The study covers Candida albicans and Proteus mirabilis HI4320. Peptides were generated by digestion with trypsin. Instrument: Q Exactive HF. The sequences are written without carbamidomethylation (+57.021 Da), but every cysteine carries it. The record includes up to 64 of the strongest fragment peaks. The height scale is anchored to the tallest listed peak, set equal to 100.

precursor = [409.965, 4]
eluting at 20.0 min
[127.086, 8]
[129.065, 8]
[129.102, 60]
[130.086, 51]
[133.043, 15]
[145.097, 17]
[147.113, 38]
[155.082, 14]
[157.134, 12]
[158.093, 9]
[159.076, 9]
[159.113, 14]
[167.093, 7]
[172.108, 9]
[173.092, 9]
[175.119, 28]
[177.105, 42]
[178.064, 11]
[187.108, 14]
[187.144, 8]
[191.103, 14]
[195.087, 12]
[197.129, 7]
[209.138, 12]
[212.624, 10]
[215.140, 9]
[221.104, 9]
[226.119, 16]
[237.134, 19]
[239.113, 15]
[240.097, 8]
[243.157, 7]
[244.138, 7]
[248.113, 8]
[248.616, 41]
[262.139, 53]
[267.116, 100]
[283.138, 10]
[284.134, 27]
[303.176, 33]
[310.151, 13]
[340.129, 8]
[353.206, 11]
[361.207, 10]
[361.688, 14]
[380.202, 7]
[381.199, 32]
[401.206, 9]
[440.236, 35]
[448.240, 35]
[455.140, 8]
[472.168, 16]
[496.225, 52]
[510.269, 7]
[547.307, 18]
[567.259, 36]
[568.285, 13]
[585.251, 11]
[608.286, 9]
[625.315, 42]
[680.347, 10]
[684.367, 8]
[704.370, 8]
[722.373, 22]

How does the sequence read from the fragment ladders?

The precursor has m/z 409.965 and charge 4+, which gives a neutral mass of 1635.831 Da.

Reading the y ions from the C-terminus, with water plus a proton (19.018) as the start:
y1 147.113: +128.095 = K
y2 262.139: +115.026 = D
y3 361.207: +99.068 = V
y4 448.240: +87.033 = S
y5 547.307: +99.067 = V
y6 684.367: +137.060 = H
Last y ion to MH+: 952.47 = a gap of unknown composition

In the b series, reading runs from the N-terminus and begins at a proton (1.007):
b2 244.138: +243.131 = tentatively D + K, or R + S, order unknown
b3 381.199: +137.061 = H
b4 496.225: +115.026 = D
b5 567.259: +71.034 = A
b6 680.347: +113.088 = L/I

Given the precursor mass, the b ion at 680.347 and the y ion at 684.367 break bonds that are 273.13 apart: tentatively C(+57.02) + L/I, order unknown

So far the sequence reads [243.131]HDAL[273.13]HVSVDK, with masses in place of the unread parts. I and L are not distinguished.

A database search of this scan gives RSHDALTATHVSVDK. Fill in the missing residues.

243.131 Da is RS, whose residues add up to 243.133.
273.13 Da is TAT, whose residues add up to 273.132.
Peptide mass: 1635.833 Da (calculated).

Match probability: 99%
Ion assignments:
y1-H2O: 129.102
y1-NH3: 130.086
y1: 147.113
b3^2+: 191.103
b2: 244.138
b4^2+: 248.616
y2: 262.139
b5^2+: 284.134
ATH internal: 310.151
a3: 353.206
y3: 361.207
b3: 381.199
y4: 448.240
b4: 496.225
y5: 547.307
b5: 567.259
b6: 680.347
y6: 684.367